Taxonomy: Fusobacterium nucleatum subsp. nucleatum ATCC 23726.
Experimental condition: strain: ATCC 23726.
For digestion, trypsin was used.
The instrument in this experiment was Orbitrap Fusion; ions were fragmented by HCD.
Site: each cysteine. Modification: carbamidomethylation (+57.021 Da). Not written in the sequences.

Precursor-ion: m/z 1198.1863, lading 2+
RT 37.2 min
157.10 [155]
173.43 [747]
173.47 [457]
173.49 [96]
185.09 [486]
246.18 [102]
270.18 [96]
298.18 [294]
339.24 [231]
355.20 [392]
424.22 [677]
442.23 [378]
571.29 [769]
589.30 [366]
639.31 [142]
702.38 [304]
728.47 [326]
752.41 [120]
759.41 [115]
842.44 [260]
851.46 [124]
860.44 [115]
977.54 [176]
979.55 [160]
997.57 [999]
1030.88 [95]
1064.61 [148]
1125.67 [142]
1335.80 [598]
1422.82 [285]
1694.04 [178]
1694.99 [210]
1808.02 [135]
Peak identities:
y2+ 246.18
y7+ 728.47
y10+ 997.57
y11+ 1125.67
y13+ 1335.80
y14+ 1422.82
b2+ 185.09
b3+ 298.18
b4+ 355.20
b5+ 442.23
b6+ 589.30
b7+ 702.38
b8+ 759.41
b9+ 860.44
y10-H2O+ 979.55
b5-H2O+ 424.22
b6-H2O+ 571.29
b9-H2O+ 842.44
a2+ 157.10
a3+ 270.18
int(PLK) 339.24
Leading candidate: (+26.02)-SAIGSFLGTLSPLKPGDLGAQIVK
Posterior probability: 90%
Mass error: +2.4 ppm | Explained intensity: 73% | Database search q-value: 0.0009 | Organism: Fusobacterium nucleatum